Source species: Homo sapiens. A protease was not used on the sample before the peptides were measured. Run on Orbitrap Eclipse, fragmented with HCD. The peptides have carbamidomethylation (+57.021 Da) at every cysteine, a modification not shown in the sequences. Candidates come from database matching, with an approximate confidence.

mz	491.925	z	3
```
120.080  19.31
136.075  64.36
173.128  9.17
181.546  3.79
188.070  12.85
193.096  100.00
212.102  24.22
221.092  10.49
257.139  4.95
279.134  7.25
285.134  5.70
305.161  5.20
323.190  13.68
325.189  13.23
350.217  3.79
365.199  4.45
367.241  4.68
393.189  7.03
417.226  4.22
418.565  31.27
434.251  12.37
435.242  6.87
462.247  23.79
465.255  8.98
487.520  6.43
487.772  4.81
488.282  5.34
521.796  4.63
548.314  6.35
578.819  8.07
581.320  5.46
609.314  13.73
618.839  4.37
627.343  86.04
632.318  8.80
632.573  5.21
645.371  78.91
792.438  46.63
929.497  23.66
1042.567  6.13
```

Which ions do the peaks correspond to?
[(120.080, "imm. F"), (136.075, "imm. Y"), (193.096, "a2"), (212.102, "int(PN)"), (221.092, "b2"), (257.139, "int(HF-28)"), (279.134, "y2"), (285.134, "int(HF)"), (323.190, "y5^2+"), (325.189, "int(PNL)"), (417.226, "y3-18"), (418.565, "y10^3+"), (435.242, "y3"), (462.247, "int(PNLH)"), (465.255, "y7^2+"), (521.796, "y8^2+"), (548.314, "y4"), (578.819, "y9^2+"), (609.314, "int(PNLHF)"), (618.839, "y10-17^2+"), (627.343, "y10^2+"), (645.371, "y5"), (792.438, "y6"), (929.497, "y7"), (1042.567, "y8")]

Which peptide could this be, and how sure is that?
GYPNLHFPLRPY
Certainty: 0.99
Other candidates: n/a